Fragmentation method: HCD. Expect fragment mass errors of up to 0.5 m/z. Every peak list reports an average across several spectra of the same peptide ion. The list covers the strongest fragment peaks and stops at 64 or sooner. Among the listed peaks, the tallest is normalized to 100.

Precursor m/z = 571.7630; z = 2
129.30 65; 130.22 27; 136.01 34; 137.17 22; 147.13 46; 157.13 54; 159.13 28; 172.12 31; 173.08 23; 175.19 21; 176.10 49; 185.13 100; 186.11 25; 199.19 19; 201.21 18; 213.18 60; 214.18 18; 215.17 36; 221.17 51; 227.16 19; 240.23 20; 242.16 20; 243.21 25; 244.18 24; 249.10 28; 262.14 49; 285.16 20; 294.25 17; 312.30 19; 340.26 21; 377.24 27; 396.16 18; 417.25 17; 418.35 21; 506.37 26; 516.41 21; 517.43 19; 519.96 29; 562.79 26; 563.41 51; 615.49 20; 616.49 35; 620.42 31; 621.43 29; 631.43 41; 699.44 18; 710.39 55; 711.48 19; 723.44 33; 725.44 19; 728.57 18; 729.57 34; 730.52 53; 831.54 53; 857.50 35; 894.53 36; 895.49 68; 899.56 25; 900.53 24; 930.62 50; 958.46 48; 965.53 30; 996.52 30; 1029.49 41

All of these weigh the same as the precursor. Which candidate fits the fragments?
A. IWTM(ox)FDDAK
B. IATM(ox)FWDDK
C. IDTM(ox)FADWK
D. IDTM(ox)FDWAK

B. Matched ions (b and y): 3 for A, 10 for B, 3 for C and 3 for D.

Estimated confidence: secure, 99%
Assignments: y1 (147.13); a2 (157.13); imm. W (159.13); b2 (185.13); y2 (262.14); y3 (377.24); parent-H2O++ (562.79); y5 (710.39); y5 isotope (711.48); y6 (857.50); y7 (958.46); b8 (996.52); y8 (1029.49)